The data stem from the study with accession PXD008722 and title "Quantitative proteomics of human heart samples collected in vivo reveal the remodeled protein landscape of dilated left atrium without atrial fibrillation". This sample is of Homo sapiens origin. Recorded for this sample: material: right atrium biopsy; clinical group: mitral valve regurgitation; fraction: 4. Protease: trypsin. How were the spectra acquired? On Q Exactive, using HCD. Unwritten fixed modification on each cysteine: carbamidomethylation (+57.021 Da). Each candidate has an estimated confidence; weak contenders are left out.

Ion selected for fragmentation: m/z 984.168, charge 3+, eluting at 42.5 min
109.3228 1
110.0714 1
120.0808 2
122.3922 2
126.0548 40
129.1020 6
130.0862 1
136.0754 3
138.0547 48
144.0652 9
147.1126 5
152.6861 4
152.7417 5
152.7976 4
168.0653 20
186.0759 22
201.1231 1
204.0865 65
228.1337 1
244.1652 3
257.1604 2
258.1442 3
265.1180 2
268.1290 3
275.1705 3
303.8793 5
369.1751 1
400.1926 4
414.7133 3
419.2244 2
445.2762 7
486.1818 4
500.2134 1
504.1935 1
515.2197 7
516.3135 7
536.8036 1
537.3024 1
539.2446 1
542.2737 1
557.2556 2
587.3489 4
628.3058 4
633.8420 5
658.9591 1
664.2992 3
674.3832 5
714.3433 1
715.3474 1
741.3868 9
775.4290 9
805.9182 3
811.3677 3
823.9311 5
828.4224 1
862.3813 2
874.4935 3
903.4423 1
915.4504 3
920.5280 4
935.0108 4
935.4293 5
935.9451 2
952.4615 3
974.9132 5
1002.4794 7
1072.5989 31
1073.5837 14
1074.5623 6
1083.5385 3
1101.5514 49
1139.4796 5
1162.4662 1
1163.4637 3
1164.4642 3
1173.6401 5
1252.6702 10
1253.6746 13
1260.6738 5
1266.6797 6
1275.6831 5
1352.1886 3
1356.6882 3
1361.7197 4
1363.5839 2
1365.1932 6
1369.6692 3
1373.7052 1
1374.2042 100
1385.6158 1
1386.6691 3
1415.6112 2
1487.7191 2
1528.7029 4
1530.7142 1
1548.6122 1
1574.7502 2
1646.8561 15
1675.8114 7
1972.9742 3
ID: RQDDLISSSVPSTTSTPTVTSAAGLQK with O-linked sugar of composition HexNAc1 (+203.079 Da); the site is not settled [90%]
Annotation: Y0++ = 1374.2042 | oxonium HexNAc = 204.0865 | b10 = 1101.5514 | oxonium HexNAc fragment = 138.0547 | y11 = 1072.5989 | oxonium HexNAc-H2O = 186.0759 | oxonium HexNAc-2H2O = 168.0653 | y17 = 1646.8561 | b6 = 741.3868 | oxonium HexNAc fragment = 144.0652 | y8 = 775.4290 | b4 = 515.2197 | b16 = 1675.8114 | y5 = 516.3135 | b9 = 1002.4794 | y4 = 445.2762 | y1-H2O = 129.1020 | y7 = 674.3832 | y17++ = 823.9311 | y1 = 147.1126 | y12 = 1173.6401 | y13 = 1260.6738 | b3 = 400.1926 | y6 = 587.3489 | b5 = 628.3058 | y14 = 1361.7197 | b13-NH3 = 1369.6692 | b8 = 915.4504 | y9 = 874.4935 | y2 = 275.1705 | b10-H2O = 1083.5385 | y2-NH3 = 258.1442 | b7++ = 414.7133 | b13 = 1386.6691 | b19 = 1972.9742 | b15 = 1574.7502 | y2-H2O = 257.1604 | b14 = 1487.7191 | y1-NH3 = 130.0862 | IS internal = 201.1231 | y11++ iso1 = 537.3024 | y11++ = 536.8036 | b7 = 828.4224 | b10-H2O++ = 542.2737